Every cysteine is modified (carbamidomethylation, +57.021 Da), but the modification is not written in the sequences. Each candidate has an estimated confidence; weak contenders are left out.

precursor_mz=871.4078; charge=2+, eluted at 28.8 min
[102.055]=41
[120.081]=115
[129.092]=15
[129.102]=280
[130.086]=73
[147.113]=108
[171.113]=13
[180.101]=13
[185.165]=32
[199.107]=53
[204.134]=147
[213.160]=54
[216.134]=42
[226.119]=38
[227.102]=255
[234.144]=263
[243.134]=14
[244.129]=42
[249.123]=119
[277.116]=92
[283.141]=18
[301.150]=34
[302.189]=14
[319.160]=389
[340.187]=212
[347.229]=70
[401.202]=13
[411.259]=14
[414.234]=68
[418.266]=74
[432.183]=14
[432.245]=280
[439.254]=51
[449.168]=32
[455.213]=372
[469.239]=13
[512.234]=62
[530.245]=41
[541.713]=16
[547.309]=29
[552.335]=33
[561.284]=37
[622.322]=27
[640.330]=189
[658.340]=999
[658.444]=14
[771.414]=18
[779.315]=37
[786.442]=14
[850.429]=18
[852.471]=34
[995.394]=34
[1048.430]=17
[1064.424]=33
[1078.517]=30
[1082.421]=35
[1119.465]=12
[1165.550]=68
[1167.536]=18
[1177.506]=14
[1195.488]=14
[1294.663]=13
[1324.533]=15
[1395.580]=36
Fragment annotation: 147.11 -> y1 +K | 234.14 -> y2 +S | 347.23 -> y3 +I | 418.27 -> y4 +A | 547.31 -> y5 +E | 1078.52 -> y10 | 1165.55 -> y11 +S | 277.12 -> b2 +FE | 449.17 -> b4 +GD | 779.32 -> b7 +KSD | 995.39 -> b9 +SE | 1082.42 -> b10 +S | 541.71 -> b10++ | 1195.49 -> b11 +L | 1324.53 -> b12 +E | 1395.58 -> b13 +A | 129.10 -> y1-H2O | 130.09 -> y1-NH3 | 216.13 -> y2-H2O | 1064.42 -> b10-H2O | 1177.51 -> b11-H2O | 249.12 -> a2 | 301.15 -> int. GDK | 401.20 -> int. SLEA | 102.06 -> imm(E) | 120.08 -> imm(F)
ID: FEGDKSDSESLEAISK - 99%
Mods: none; Chemical formula: C73H116N18O31; Theoretical neutral mass: 1740.8054 Da; Precursor error: -2.5 ppm; Intensity explained: 32%; Bonds covered: 12 of 15; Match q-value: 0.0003; Protein match: Uncharacterized protein (PHATRDRAFT_47103, B7G2G3); Protein positions: 55-70; Protein's organism: Phaeodactylum tricornutum; Residues whose order the peaks leave open: F1-E2, G3-D4, S8-E9

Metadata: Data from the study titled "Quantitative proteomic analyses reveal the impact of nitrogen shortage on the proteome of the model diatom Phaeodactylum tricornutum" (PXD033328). The sample was taken from Phaeodactylum tricornutum. Proteins were proteolysed with trypsin. How were the spectra acquired? On Q Exactive HF, using HCD.